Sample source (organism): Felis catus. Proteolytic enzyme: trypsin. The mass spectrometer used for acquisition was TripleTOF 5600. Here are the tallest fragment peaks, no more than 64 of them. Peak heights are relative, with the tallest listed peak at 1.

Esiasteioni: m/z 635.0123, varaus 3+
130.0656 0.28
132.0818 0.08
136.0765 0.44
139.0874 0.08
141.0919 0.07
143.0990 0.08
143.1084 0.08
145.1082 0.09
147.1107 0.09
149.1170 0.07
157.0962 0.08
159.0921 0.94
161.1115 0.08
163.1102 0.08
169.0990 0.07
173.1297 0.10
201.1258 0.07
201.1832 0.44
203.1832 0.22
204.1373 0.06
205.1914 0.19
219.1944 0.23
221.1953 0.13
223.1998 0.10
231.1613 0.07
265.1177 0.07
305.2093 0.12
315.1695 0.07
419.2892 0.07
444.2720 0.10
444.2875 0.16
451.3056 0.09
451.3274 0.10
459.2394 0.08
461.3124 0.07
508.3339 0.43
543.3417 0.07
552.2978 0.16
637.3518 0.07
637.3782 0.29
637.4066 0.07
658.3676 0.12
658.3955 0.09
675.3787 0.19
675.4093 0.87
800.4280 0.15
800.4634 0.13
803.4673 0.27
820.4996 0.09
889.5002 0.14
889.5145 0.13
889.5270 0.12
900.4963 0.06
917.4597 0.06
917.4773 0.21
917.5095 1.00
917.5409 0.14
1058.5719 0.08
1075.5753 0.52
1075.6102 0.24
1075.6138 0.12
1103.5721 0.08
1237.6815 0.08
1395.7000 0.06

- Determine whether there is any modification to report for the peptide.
  Yes, it carries an iTRAQ 8-plex tag on the N-terminus and an iTRAQ 8-plex tag on K10.

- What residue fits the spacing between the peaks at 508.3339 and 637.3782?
  For a gap of 129.0443, the match is glutamate (E), with residue mass 129.0426.

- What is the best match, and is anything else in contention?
  [iTRAQ8plex]-RVDQNWYEGK[iTRAQ8plex]
Confidence in the match: 99%

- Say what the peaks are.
  508.33: y2
637.38: y3
461.31: b1
231.16: b1 2+
675.41: b3
803.47: b4
917.51: b5
1103.57: b6
552.30: b6 2+
1395.70: b8
900.50: b5-NH3
889.51: a5
136.08: Imm-Y
159.09: Imm-W

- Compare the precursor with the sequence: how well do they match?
  The theoretical value, m/z 635.0142, yields a relative error of -3.1 ppm.

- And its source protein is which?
  Sorbin and SH3 domain containing 2 (SORBS2, A0ABI7X4B2), residues 1373 to 1382.

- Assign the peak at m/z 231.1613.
  Ion b1 2+ is the peak at m/z 231.1613: the first residue (R), charge 2+.

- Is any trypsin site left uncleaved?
  1; cleavage was missed after R1.